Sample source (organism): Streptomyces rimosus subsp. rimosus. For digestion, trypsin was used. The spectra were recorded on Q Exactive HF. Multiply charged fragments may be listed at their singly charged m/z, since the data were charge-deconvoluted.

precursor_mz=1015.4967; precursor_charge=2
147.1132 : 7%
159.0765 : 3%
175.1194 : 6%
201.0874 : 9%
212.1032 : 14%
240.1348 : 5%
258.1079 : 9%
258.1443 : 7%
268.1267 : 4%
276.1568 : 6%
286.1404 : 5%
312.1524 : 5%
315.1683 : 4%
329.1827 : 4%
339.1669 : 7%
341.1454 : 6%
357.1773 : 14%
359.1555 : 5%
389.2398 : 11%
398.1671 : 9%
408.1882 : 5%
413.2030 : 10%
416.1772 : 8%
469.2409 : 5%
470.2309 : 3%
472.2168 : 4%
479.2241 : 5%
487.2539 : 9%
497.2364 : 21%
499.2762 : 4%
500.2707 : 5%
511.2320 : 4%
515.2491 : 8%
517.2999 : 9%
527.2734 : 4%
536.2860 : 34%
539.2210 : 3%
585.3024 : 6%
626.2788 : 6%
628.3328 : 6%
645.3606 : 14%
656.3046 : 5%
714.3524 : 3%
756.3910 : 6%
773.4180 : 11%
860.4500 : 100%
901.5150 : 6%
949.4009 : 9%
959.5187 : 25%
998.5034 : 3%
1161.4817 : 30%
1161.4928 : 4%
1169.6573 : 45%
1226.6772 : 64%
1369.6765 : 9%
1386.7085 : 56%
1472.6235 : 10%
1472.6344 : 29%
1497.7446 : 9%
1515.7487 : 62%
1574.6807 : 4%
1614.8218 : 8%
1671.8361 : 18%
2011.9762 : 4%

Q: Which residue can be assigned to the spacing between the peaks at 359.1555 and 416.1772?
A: A gap of 57.0217 fits glycine (G), residue mass 57.0215.

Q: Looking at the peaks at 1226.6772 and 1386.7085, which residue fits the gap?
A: The two peaks differ by 160.0313; this matches cysteine (C) with carbamidomethylation, residue mass 160.0306.

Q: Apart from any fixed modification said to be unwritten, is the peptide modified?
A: The answer is yes: carbamidomethylation on C8.

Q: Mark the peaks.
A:
- y1, 147.11
- y2, 276.16
- y3, 389.24
- y4, 517.30
- y5, 645.36
- y6, 773.42
- y7, 860.45
- y8, 959.52
- y10, 1169.66
- y11, 1226.68
- y12, 1386.71
- y13, 1515.75
- y14, 1614.82
- y15, 1671.84
- b2, 159.08
- b4, 359.16
- b5, 416.18
- b6, 515.25
- y2-H2O, 258.14
- y4-NH3, 500.27
- y5-NH3, 628.33
- y6-NH3, 756.39
- y12-NH3, 1369.68
- y13-H2O, 1497.74
- b3-H2O, 212.10
- b4-H2O, 341.15
- b5-H2O, 398.17
- b6-H2O, 497.24
- b7-H2O, 626.28
- a6, 487.25
- AE internal, 201.09
- AEG internal, 258.11
- EGV internal, 286.14
- VSQ internal, 315.17
- AEGV internal, 357.18
- SQQQ internal, 472.22

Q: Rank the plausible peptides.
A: GTAEGVEC(+57.02)GPLVSQQQLEK
Confidence: 99%
Lower-ranked matches: none close

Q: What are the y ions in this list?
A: y1, y2, y3, y4, y5, y6, y7, y8, y10, y11, y12, y13, y14 and y15.

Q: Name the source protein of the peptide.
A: Betaine aldehyde dehydrogenase (gbsA2, A0ABY3Z0N0), residues 325 to 343.